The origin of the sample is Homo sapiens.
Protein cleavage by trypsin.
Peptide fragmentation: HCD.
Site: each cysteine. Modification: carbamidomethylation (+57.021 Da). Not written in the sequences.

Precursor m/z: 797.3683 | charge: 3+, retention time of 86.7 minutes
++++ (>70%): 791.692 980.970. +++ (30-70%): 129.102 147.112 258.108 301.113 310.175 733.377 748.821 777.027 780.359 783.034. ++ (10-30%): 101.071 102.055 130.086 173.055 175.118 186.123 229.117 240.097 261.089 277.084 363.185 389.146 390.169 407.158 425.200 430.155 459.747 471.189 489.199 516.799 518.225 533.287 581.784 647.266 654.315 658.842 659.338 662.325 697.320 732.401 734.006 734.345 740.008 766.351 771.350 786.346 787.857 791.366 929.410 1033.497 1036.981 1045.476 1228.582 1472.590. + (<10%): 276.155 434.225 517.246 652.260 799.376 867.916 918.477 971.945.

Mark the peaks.
147.11 [y1 +K]; 276.16 [y2 +E]; 363.19 [y3 +S]; 434.23 [y4 +A]; 533.29 [y5 +V]; 662.33 [y6 +E]; 733.38 [y7 +A]; 918.48 [y9 +GK]; 459.75 [y9²⁺]; 1033.50 [y10 +D]; 581.78 [y11²⁺ +E]; 867.92 [y16²⁺]; 980.97 [y18²⁺ +PE]; 654.32 [y18³⁺]; 1045.48 [y19²⁺ +E]; 173.06 [b1 +(carb)-E]; 301.11 [b2 +Q]; 430.16 [b3 +E]; 1472.59 [b12]; 929.41 [b16²⁺]; 129.10 [y1-H2O]; 130.09 [y1-NH3]; 1036.98 [y19-NH3²⁺]; 766.35 [b6-H2O]; 791.37 [precursor-H2O³⁺]; 791.69 [precursor-NH3³⁺]; 186.12 [internal-GK]; 229.12 [internal-EV]; 240.10 [internal-QE-H2O]; 258.11 [internal-QE]; 101.07 [imm(Q)]; 102.06 [imm(E)]

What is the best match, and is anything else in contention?
(carb)-EQEPEKVDTEEDGKAEVASEK (99%)